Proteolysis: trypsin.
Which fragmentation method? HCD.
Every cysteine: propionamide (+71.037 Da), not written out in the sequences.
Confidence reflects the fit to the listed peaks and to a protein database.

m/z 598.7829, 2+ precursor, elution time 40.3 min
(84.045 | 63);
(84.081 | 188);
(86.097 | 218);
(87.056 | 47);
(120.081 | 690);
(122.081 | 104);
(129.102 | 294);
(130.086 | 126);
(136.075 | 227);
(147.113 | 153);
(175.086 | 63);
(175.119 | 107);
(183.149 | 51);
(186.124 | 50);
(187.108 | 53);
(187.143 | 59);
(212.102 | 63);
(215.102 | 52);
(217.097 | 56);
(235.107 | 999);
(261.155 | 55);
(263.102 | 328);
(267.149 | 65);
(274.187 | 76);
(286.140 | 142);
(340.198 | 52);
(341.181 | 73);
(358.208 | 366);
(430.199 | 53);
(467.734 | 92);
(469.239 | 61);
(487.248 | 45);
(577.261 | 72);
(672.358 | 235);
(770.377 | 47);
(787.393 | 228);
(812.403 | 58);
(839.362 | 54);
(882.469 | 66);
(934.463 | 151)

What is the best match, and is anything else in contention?
DFFN(+0.98)GKEPNK
Confidence: very strong, 99%

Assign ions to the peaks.
84.045 immonium E-H2O; 84.081 immonium K-NH3; 87.056 immonium N; 120.081 immonium F; 129.102 y1-H2O; 130.086 y1-NH3; 147.113 y1; 186.124 GK internal; 212.102 PN internal; 235.107 a2; 261.155 y2; 263.102 b2; 340.198 y3-H2O; 341.181 y3-NH3; 358.208 y3; 467.734 y8++; 469.239 y4-H2O; 487.248 y4; 787.393 y7; 839.362 b7; 934.463 y8

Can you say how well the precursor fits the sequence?
The calculated value is m/z 598.7828, and the resulting error is +0.2 ppm.